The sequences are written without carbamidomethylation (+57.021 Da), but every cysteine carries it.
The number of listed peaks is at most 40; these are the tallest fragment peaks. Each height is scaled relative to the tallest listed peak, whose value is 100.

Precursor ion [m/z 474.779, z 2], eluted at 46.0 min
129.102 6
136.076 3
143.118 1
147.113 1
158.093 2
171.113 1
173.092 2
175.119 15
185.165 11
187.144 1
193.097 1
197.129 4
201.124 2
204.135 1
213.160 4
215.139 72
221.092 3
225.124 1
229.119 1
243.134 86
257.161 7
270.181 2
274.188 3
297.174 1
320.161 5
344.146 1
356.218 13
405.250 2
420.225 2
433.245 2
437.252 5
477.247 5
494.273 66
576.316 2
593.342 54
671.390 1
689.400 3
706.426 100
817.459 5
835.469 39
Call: IELVGYVR (confidence 99%)
PTMs: none
Molecular formula: C44H73N11O12
Calculated monoisotopic mass: 947.5440 Da
Explained intensity: 95%
Bonds covered: 7 of 7
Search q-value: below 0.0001
Assignments: 136.076 is imm. Y | 158.093 is y1-NH3 | 175.119 is y1 | 185.165 is internal-LV-CO | 193.097 is internal-GY-CO | 213.160 is internal-LV | 215.139 is a2 | 221.092 is internal-GY | 225.124 is b2-H2O | 243.134 is b2 | 257.161 is y2-NH3 | 270.181 is internal-LVG | 274.188 is y2 | 297.174 is y5++ | 320.161 is internal-VGY | 356.218 is b3 | 420.225 is y3-NH3 | 433.245 is internal-LVGY | 437.252 is y3 | 477.247 is y4-NH3 | 494.273 is y4 | 576.316 is y5-NH3 | 593.342 is y5 | 689.400 is y6-NH3 | 706.426 is y6 | 817.459 is y7-H2O | 835.469 is y7

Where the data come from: Species listed for the study: Sulfurospirillum multivorans and Sulfurospirillum cavolei NBRC 109482. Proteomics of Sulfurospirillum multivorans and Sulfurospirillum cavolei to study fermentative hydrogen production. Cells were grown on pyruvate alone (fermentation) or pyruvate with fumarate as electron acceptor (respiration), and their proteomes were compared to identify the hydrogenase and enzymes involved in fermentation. Sample conditions: material: cells; extract: crude extract, short SDS gel cleanup. Digested with trypsin. The instrument was Orbitrap Fusion, and the fragmentation method was HCD.